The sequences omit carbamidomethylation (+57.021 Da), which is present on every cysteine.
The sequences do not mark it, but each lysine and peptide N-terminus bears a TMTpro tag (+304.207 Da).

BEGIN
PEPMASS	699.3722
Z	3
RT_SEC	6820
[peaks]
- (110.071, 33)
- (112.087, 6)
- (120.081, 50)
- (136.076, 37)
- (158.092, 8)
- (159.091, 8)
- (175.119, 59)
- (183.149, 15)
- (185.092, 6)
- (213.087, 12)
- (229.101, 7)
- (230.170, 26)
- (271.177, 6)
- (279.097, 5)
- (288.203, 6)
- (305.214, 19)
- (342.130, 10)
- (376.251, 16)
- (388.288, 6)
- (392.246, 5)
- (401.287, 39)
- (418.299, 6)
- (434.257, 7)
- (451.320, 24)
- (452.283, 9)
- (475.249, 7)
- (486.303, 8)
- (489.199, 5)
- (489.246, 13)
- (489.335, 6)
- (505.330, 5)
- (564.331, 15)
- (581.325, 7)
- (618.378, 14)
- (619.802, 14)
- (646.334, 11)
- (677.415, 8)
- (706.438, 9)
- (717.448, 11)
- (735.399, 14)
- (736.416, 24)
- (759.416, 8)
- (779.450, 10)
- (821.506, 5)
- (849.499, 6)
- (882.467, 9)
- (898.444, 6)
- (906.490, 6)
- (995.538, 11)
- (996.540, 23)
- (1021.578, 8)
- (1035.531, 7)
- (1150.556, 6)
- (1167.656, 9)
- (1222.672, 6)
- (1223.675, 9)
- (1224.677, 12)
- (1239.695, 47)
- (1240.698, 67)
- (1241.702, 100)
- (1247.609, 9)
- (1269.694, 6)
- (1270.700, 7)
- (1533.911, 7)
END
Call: SLSSGIPDEFICPITR (0.95)
Calculated mass: 2095.0944 Da
Mass error: +0.2 ppm
Backbone bonds with an ion: 11 of 15
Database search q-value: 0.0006
Protein match: WD repeat, SAM and U-box domain-containing protein 1 (WDSUB1, Q8N9V3)
Identified fragments: y1 175.119, y4 486.303, y5 646.334, y6 759.416, y7 906.490, y8 1035.531, y9 1150.556, y10 1247.609, b1 392.246, b2 505.330, b5 736.416, b6 849.499, y1-NH3 158.092, a6 821.506, internal PDE 342.130, internal PDEF 489.199, immonium R-NH3 112.087, immonium F 120.081, whole tag 305.214
Apparently also in the isolation window: ALEVYDLIR, 2+, precursor 698.41. Ions: y2 288.203, y3 401.287, b2 489.335, b3 618.378, b4 717.448, b6 995.538

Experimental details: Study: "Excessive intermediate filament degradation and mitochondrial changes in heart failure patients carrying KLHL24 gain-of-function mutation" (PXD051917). Biological source: Homo sapiens. Proteolysis: trypsin. Spectra were acquired by HCD fragmentation; the instrument was Orbitrap Exploris 480.